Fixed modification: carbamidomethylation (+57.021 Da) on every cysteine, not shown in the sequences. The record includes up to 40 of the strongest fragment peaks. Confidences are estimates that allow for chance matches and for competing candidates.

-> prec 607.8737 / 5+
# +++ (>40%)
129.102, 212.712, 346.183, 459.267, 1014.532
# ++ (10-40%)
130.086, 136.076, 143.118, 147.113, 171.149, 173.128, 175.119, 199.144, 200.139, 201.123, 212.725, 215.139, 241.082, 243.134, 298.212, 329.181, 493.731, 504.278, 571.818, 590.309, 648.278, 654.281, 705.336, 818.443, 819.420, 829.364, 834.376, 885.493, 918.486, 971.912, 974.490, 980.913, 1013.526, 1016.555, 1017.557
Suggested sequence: KLTDTSKDEEN(+0.98)HEESESLQEDMLGNR (prob. 0.70); alternatively anything else (prob. 0.30)
Precursor neutral mass: 3034.332 Da
Annotated peaks:
| m/z | ion |
|---|---|
| 175.119 | y_1 +R |
| 346.183 | y_3 +GN |
| 459.267 | y_4 +L |
| 590.309 | y_5 +M |
| 705.336 | y_6 +D |
| 834.376 | y_7 +E |
| 829.364 | b_14^2+ |
| 980.913 | b_17^2+ +SES |
| 654.281 | b_17^3+ |
| 971.912 | b_17-18^2+ |
| 329.181 | SLQ internal |

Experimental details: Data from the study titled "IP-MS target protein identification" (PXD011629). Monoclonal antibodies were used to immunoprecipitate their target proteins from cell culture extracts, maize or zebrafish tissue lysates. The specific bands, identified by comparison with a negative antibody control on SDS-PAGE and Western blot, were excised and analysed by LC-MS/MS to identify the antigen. The sample: material: SDS-PAGE gel band of immunoprecipitate; treatment: immunoprecipitation with monoclonal antibody; extract: antibody pull-down, in-gel digest. The proteins underwent trypsin digestion. Fragmentation was carried out by HCD.